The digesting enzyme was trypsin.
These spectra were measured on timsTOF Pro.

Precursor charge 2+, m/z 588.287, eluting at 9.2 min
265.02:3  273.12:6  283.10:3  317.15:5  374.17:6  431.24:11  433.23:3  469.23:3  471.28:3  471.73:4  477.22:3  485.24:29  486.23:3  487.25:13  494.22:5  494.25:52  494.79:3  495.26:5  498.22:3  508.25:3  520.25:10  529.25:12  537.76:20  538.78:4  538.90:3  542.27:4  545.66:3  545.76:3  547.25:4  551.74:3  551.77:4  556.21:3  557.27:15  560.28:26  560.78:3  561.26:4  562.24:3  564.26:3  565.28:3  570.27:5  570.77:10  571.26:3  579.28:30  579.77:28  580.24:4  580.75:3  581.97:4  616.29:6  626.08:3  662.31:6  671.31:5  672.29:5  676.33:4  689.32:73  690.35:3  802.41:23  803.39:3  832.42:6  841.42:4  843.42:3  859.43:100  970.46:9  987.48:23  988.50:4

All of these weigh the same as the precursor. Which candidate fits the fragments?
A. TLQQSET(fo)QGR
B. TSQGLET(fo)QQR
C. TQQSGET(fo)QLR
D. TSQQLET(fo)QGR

Best fit: B
How many b and y ions match? 1 for A, 12 for B, 1 for C and 5 for D.

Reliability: 0.90
What each peak is: b3 317.15 | b4 374.17 | y3 431.24 | b5-18 469.23 | y8-18^2 485.24 | b5 487.25 | y8^2 494.25 | y9-17^2 529.25 | y9^2 537.76 | y4-18 542.27 | y4 560.28 | parent-18^2 579.28 | parent-17^2 579.77 | b6 616.29 | y5-18 671.31 | y5-17 672.29 | y5 689.32 | y6 802.41 | y7-18 841.42 | y7 859.43 | y8-17 970.46 | y8 987.48